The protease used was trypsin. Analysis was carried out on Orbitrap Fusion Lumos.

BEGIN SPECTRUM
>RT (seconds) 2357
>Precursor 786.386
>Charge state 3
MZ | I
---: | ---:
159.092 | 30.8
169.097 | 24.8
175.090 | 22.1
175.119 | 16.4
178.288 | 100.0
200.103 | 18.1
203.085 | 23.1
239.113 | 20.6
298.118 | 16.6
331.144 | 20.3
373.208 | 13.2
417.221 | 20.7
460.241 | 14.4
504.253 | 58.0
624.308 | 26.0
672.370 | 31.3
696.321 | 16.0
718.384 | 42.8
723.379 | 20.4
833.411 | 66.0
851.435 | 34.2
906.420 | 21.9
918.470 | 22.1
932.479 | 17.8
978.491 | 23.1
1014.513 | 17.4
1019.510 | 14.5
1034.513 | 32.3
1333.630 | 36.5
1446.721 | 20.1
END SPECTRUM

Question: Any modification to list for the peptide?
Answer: None to report.

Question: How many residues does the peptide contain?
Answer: 23 residues.

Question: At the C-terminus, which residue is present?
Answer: That is arginine (R).

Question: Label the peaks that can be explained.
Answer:
  175.119 y1
  417.221 y4
  504.253 y5
  718.384 y7
  833.411 y8
  932.479 y9
  1019.510 y10
  1333.630 y13
  1446.721 y14
  978.491 y19^2
  203.085 b2
  331.144 b3
  175.090 a2
  200.103 internal-QA
  239.113 internal-TH
  373.208 internal-TGIT

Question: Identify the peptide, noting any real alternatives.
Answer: AMQATGITHLADQSVDTLSGGQR 99%

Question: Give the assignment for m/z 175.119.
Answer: m/z 175.119 is labelled y1, which refers to the last residue (R), charge 1+.

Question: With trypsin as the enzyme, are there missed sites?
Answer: None present.